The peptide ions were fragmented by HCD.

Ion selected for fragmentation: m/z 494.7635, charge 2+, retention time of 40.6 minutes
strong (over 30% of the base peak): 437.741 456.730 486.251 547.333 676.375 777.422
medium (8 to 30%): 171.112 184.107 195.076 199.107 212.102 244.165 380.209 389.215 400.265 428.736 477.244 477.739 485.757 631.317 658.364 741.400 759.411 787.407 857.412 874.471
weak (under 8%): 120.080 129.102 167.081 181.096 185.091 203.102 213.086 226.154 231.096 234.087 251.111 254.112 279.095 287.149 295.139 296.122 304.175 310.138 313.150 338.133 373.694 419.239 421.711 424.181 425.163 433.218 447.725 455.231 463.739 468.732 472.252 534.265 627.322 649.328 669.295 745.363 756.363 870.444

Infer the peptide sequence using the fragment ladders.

Precursor (2+) at m/z 494.7635: neutral mass 987.512 Da.

y-ion ladder, read starting at the C-terminus, from H2O plus a proton (19.018):
y2 244.165: +225.147 = possibly K + P
y3 400.265: +156.100 = R
y4 547.333: +147.068 = F
y5 676.375: +129.042 = E
y6 777.422: +101.047 = T
y7 874.471: +97.049 = P
Intact peptide (MH+) less the final y ion: 114.05 = N

b-ion ladder, read starting at the N-terminus, from a single proton (1.007):
b2 212.102: +211.095 = possibly N + P
b3 313.150: +101.048 = T
b(n) 745.363: +432.213 = residues not identified by this step
MH+ - H2O - last b ion: 225.15 = possibly K + P

That gives NPTEFR<gap 225.147>; these steps do not settle the rest.

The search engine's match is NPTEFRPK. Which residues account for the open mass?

PK accounts for the 225.147 gap (calc. 225.148).
Total: 987.514 Da calculated, 987.512 Da from the precursor.

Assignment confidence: 0.99
Matched peaks:
120.080 → imm F
129.102 → y1-H2O
171.112 → PT-CO internal
181.096 → PT-H2O internal
184.107 → a2
195.076 → b2-NH3
199.107 → PT internal
203.102 → TE-CO internal
212.102 → b2
213.086 → TE-H2O internal
226.154 → y2-H2O
231.096 → TE internal
244.165 → y2
295.139 → b3-H2O
296.122 → b3-NH3
304.175 → FR internal
313.150 → b3
380.209 → y6-H2O++
389.215 → y6++
400.265 → y3
421.711 → b7++
424.181 → b4-H2O
425.163 → b4-NH3
428.736 → y7-H2O++
433.218 → EFR internal
437.741 → y7++
485.757 → prec-H2O++
486.251 → prec-NH3++
534.265 → TEFR internal
547.333 → y4
631.317 → PTEFR internal
658.364 → y5-H2O
676.375 → y5
745.363 → b6
759.411 → y6-H2O
777.422 → y6
874.471 → y7